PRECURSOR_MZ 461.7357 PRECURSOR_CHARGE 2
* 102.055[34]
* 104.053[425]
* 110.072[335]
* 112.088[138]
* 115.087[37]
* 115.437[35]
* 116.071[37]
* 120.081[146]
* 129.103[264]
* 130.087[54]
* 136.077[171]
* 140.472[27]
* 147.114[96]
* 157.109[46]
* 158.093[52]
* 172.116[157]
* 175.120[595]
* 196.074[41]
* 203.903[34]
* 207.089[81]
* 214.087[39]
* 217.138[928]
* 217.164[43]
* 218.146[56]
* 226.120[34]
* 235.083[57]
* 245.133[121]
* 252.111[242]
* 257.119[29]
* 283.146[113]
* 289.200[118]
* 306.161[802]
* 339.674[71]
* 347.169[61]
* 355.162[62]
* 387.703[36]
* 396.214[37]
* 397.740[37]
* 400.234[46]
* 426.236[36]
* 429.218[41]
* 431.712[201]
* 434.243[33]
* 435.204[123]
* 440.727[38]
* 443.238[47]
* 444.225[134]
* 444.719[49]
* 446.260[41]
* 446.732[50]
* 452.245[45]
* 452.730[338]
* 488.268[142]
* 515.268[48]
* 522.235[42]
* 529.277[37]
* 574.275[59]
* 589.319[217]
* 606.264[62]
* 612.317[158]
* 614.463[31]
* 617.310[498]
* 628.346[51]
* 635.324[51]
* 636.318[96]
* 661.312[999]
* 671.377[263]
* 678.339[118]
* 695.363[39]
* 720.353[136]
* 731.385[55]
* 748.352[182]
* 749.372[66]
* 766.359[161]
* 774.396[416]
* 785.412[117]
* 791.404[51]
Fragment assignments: 175.120 -> y1 +R, 306.161 -> y2 +M, 435.204 -> y3 +E, 678.339 -> y5 +SR, 339.674 -> y5++, 396.214 -> y6++ +I, 245.133 -> b2 +MI, 488.268 -> b4 +SR, 617.310 -> b5 +E, 748.352 -> b6 +M, 157.109 -> y1-H2O, 158.093 -> y1-NH3, 574.275 -> y4-NH3, 661.312 -> y5-NH3, 774.396 -> y6-NH3, 387.703 -> y6-NH3++, 217.138 -> a2, 589.319 -> a5, 720.353 -> a6, 452.730 -> parent-H2O++, 102.055 -> Imm-E, 104.053 -> Imm-M, 112.088 -> Imm-R-NH3
Candidate peptides:
#1 MISREMR (prob. 95%)
Elemental formula: C36H67N13O11S2; Error: +4.8 ppm; Matched intensity: 59%; Bond coverage: 5 of 6; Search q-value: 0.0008; Protein: Aminotransferase (DEACI_0575, A0A8S0WNT7); Taxon: Acididesulfobacillus acetoxydans; Measured neutral mass: 921.457 Da; Order not fixed by the main ion series: S3-R4

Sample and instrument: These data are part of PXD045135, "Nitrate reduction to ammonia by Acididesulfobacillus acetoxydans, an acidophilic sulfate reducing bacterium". The sample was obtained from Acididesulfobacillus acetoxydans. Conditions of this sample: strain: DSM 29876; material: cells; medium: anoxic basal medium with glycerol and yeast extract; time: mid-exponential phase; treatment: sulfate as electron acceptor (20 mM sulfate). Proteolytic enzyme: trypsin. Recorded with HCD fragmentation (instrument: Orbitrap Exploris 480).